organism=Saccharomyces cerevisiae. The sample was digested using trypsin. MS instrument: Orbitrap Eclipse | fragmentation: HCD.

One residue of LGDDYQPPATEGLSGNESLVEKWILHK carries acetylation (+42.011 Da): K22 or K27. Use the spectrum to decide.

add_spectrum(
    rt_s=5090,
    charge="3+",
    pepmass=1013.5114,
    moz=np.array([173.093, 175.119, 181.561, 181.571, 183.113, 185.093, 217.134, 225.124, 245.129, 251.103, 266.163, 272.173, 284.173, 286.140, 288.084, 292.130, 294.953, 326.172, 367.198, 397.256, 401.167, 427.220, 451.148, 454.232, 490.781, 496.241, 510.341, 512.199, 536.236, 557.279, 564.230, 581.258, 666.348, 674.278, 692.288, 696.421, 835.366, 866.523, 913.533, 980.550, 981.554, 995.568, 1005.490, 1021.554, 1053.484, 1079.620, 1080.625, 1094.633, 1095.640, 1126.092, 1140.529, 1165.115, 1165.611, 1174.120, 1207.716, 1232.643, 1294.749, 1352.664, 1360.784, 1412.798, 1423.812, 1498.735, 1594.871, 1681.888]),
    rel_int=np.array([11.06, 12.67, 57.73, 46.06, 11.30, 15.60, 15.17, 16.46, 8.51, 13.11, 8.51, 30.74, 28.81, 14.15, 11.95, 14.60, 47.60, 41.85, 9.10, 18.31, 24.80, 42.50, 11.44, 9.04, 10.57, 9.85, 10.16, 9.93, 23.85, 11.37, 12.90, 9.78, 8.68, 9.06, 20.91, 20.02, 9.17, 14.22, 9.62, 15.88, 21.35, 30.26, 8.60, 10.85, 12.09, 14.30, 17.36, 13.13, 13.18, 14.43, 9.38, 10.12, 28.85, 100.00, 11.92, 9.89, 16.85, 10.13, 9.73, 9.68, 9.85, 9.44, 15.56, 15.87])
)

With the modification at K22, the peptide reads LGDDYQPPATEGLSGNESLVEK(ac)WILHK. Evidence: y2 at 284.173, y3 at 397.256 and y5 at 696.421. Fits K22. Does not fit K27.

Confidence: 99%
Fragment annotation: {"284.17": "y2 +HK", "397.26": "y3 +L", "510.34": "y4 +I", "696.42": "y5 +W", "866.52": "y6 +K(ac)", "995.57": "y7 +E", "1094.63": "y8 +V", "1207.72": "y9 +L", "1294.75": "y10 +S", "1423.81": "y11 +E", "1594.87": "y13 +GN", "1681.89": "y14 +S", "1174.12": "y21++", "286.14": "b3 +LGD", "401.17": "b4 +D", "564.23": "b5 +Y", "692.29": "b6 +Q", "266.16": "y2-H2O", "1165.12": "y21-H2O++", "1165.61": "y21-NH3++", "674.28": "b6-H2O", "536.24": "a5", "288.08": "int(GDD)", "367.20": "int(PPAT)", "451.15": "int(GDDY)", "496.24": "int(PPATE)", "1095.64": "y8 13C"}